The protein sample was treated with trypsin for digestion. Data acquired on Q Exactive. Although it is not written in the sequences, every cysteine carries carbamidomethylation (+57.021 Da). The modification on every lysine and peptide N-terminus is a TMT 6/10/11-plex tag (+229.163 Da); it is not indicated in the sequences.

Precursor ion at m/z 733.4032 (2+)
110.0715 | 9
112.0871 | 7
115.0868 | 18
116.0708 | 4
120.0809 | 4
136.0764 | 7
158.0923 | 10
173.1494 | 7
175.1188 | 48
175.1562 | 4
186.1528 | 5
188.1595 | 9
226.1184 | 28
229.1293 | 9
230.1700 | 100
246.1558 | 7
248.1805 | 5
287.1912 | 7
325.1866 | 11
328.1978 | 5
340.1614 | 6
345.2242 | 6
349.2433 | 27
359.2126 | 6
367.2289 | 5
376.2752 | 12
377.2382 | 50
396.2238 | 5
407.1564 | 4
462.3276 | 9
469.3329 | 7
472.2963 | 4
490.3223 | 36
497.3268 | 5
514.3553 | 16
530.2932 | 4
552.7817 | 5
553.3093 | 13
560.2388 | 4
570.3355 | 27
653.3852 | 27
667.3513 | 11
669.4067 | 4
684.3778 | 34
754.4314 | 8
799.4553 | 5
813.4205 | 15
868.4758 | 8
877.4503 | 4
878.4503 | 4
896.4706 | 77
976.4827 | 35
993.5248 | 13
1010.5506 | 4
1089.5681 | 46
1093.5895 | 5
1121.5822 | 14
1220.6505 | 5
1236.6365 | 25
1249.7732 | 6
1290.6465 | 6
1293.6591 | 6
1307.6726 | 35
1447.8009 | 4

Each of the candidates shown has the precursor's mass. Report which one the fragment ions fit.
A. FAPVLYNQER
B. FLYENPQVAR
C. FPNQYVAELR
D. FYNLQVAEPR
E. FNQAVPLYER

B - FLYENPQVAR. How many b and y ions does each candidate match? 3 for A, 15 for B, 3 for C, 3 for D and 3 for E.

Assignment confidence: high
Fragment ions: 112.0871 immonium R-NH3; 120.0809 immonium F; 136.0764 immonium Y; 158.0923 y1-NH3; 175.1188 y1; 226.1184 int(PQ); 229.1293 y2-NH3; 230.1700 tag ion; 246.1558 y2; 325.1866 int(PQV); 328.1978 y3-NH3; 340.1614 int(NPQ); 345.2242 y3; 349.2433 a1; 377.2382 b1; 396.2238 int(PQVA); 407.1564 int(YEN); 462.3276 a2; 490.3223 b2; 553.3093 y5-NH3; 570.3355 y5; 653.3852 b3; 667.3513 y6-NH3; 684.3778 y6; 813.4205 y7; 868.4758 a5; 896.4706 b5; 976.4827 y8; 993.5248 b6; 1089.5681 y9; 1093.5895 a7; 1121.5822 b7; 1220.6505 b8